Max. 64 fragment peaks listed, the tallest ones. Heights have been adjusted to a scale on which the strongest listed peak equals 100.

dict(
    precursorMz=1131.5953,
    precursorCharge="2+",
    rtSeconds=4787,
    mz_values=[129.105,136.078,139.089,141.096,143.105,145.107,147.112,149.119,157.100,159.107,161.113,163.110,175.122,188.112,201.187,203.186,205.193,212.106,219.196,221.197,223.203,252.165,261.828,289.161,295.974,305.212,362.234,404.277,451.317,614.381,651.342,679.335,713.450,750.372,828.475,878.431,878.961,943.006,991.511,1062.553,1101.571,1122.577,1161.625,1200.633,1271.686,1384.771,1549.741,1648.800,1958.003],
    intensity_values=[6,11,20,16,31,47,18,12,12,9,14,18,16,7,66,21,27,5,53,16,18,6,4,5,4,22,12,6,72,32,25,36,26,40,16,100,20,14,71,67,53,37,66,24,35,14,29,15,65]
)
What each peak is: whole tag 305.21, b1 362.23, y1 451.32, y2 614.38, a4 651.34, b4 679.34, y3 713.45, b5 750.37, y4 828.48, b6 878.43, b7 991.51, b8 1062.55, y7 1101.57, b9 1161.63, y8 1200.63, y9 1271.69, y10 1384.77, b13 1549.74, b14 1648.80
Suggested sequence: (itraq8)-GN(-nh3)GYAQIAVGTDDVYK(itraq8) (70%); or none of these (30%)
Observed mass: 2261.176 Da

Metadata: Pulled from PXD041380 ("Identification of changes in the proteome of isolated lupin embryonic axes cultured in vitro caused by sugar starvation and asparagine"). The study covers Lupinus albus and Lupinus mutabilis. The sample: material: embryonic axes; time: 96 h in vitro culture; medium: Heller medium. Digestion of the proteins employed trypsin. The measurements were made on Q Exactive.